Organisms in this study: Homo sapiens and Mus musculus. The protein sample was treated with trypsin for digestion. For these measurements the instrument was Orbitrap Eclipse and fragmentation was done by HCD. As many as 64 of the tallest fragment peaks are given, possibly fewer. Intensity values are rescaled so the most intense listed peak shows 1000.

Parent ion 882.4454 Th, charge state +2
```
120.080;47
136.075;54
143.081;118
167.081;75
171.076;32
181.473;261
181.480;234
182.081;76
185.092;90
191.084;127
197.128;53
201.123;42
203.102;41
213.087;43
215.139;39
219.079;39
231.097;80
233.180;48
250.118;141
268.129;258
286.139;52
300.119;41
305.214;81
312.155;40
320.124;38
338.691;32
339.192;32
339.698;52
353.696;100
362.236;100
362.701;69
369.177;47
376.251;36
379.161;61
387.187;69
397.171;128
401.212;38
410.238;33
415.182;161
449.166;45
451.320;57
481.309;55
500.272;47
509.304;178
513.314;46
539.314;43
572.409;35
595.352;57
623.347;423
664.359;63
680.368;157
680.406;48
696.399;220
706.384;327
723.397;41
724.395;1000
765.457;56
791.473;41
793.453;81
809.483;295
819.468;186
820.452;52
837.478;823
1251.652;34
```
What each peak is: 182.08 y1 +Y; 362.24 b1 +[TMTpro]-G; 509.30 b2 +F; 623.35 b3 +N; 724.40 b4 +T; 837.48 b5 +L; 1251.65 b9; 706.38 b4-H2O; 819.47 b5-H2O; 820.45 b5-NH3; 481.31 a2; 595.35 a3; 696.40 a4; 809.48 a5; 167.08 internal PS-H2O; 185.09 internal PS; 191.08 internal SM-CO; 197.13 internal TL-H2O; 201.12 internal IS; 203.10 internal TE-CO; 213.09 internal TE-H2O; 215.14 internal TL; 219.08 internal SM; 231.10 internal TE; 268.13 internal PST-H2O; 286.14 internal PST; 415.18 internal PSTE; 120.08 Imm-F; 136.08 Imm-Y; 305.21 whole tag
Possible sequences:
#1 [TMTpro]-GFNTLPSTEISMY - 99%
Formula: C73[13C]7H123N15[15N]2O25S
Precursor mass error: -0.6 ppm
Share of listed intensity explained: 68%
Cleavages seen: 7 of 12
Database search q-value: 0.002
Neutral mass: 1762.876 Da
Specificity: one end was not made by the enzyme
Order taken from the database: P6-E9, I10-M12